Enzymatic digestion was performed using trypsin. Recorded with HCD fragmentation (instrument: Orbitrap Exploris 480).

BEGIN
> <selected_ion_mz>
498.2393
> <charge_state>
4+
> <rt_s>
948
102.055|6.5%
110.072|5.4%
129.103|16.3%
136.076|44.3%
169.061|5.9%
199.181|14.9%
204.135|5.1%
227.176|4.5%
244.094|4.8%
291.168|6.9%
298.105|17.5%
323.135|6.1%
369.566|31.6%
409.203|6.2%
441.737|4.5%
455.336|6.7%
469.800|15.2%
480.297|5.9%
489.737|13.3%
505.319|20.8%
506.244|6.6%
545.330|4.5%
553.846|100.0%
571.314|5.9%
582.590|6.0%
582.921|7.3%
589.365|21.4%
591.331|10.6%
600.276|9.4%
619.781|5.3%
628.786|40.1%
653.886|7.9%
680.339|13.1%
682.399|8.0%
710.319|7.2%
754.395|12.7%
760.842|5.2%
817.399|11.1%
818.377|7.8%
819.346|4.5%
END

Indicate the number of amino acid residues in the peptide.
It contains 20 residues.

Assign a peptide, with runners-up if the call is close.
IIQDTYGGMGHHGGGAFSGK (prob. 99%)

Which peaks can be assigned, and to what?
{"immonium H": 110.07, "y1-H2O+": 129.10, "immonium Y": 136.08, "a2+": 199.18, "y2+": 204.14, "b2+": 227.18, "y3+": 291.17, "y9++": 409.20, "y11++": 506.24, "b5+": 571.31, "y13++": 600.28, "y14-H2O++": 619.78, "y14++": 628.79, "y8+": 680.34, "y15++": 710.32, "y16++": 760.84, "y9+": 817.40}

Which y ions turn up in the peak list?
y2, y3, y8, y9, y11, y13, y14, y15 and y16.

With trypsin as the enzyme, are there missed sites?
No missed sites.

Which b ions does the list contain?
b2 and b5.